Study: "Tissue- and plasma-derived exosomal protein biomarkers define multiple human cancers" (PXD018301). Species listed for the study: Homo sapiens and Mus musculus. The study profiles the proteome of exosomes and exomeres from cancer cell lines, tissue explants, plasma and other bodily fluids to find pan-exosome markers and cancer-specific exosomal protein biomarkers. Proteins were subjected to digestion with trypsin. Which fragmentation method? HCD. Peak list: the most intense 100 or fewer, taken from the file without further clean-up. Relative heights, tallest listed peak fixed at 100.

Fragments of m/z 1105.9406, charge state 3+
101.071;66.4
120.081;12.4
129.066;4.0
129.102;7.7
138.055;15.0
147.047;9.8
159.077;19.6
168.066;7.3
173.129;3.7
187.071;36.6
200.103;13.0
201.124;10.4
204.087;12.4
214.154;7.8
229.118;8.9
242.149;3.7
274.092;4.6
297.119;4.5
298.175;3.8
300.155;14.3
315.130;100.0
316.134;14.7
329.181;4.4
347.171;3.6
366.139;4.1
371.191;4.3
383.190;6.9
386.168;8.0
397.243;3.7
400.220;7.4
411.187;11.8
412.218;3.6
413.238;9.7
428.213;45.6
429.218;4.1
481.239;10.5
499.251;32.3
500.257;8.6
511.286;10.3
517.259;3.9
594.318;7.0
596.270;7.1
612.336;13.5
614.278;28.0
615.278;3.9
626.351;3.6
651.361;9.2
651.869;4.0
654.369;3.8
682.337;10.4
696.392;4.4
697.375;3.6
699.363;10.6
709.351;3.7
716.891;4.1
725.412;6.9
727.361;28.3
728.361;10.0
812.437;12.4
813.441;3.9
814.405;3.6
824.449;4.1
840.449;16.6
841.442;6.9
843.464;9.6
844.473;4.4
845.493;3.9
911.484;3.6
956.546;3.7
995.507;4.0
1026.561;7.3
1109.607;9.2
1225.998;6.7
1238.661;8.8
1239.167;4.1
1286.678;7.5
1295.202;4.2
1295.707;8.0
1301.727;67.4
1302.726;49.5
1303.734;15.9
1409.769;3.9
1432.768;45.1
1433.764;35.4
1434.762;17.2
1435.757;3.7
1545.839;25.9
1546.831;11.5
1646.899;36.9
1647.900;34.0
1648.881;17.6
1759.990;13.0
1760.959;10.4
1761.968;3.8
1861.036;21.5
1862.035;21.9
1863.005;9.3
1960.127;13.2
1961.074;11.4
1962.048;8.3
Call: DAQIADILSTAGTVVTITIMPTFIFEH(+57.02)IIK
Confidence in the match: 50%
Next best: DAQIADILSTAGTVVTITIMPTFIFE(+57.02)HIIK (confidence 20%); something else (confidence 30%)
Annotated peaks (best match): imm Q = 101.071, imm F = 120.081, int. AG = 129.066, y1-H2O = 129.102, a2 = 159.077, int. LS-CO = 173.129, b2 = 187.071, int. AQ = 200.103, int. LS = 201.124, int. QI-CO = 214.154, int. DI = 229.118, int. QI = 242.149, b3-H2O = 297.119, int. IAD = 300.155, b3 = 315.130, b3 isotope = 316.134, int. AGTV = 329.181, a4 = 400.220, b4-NH3 = 411.187, y6-H2O++ = 413.238, b4 = 428.213, b4 isotope = 429.218, b5-H2O = 481.239, b5 = 499.251, b5 isotope = 500.257, y9-NH3++ = 594.318, b6-H2O = 596.270, b6 = 614.278, b6 isotope = 615.278, y10++ = 651.361, y5 = 696.392, a7 = 699.363, b7-H2O = 709.351, y11++ = 716.891, b7 = 727.361, b7 isotope = 728.361, b8 = 840.449, y6 = 843.464, y6 isotope = 844.473, y7 = 956.546, y22++ = 1238.661, y22++ isotope = 1239.167, y23++ = 1295.202, y23++ isotope = 1295.707, y10 = 1301.727, y10 isotope = 1302.726, y10 2nd isotope = 1303.734, y11 = 1432.768, y11 isotope = 1433.764, y11 2nd isotope = 1434.762, y11 3rd isotope = 1435.757, y12 = 1545.839, y12 isotope = 1546.831, y13 = 1646.899, y13 isotope = 1647.900, y14 = 1759.990, y15 = 1861.036, y15 isotope = 1862.035, y16 = 1960.127